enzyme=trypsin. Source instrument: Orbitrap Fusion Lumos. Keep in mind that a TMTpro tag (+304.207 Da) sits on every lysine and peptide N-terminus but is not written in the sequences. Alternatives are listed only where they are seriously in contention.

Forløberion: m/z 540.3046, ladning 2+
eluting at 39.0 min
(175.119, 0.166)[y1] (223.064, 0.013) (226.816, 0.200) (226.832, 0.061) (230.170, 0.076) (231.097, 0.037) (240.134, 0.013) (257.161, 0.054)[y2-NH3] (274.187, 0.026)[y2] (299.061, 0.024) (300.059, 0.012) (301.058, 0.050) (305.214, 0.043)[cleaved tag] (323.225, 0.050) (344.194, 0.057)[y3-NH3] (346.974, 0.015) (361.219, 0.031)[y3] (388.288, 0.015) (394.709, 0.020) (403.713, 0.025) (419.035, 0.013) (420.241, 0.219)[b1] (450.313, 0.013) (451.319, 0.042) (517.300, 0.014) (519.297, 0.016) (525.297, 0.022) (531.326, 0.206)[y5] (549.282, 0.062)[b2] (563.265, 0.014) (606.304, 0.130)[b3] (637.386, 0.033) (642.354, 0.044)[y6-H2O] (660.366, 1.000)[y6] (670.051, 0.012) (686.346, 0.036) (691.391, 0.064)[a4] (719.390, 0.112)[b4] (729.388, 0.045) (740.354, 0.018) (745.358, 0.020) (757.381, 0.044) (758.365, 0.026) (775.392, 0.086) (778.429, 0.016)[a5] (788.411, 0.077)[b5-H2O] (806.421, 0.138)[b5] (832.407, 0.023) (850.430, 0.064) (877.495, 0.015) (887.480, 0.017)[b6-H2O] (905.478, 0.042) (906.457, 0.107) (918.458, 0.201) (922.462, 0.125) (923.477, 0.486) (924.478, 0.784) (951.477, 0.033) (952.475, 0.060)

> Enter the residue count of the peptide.
7 residues long.

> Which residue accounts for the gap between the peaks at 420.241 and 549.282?
A difference of 129.041 is observed; it matches glutamate (E), residue mass 129.043.

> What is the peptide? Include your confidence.
N(deam)EGISVR
How sure: almost certain

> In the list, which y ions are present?
y1, y2, y3, y5 and y6.

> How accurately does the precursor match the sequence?
Against the calculated m/z of 540.3044, the error is +0.3 ppm.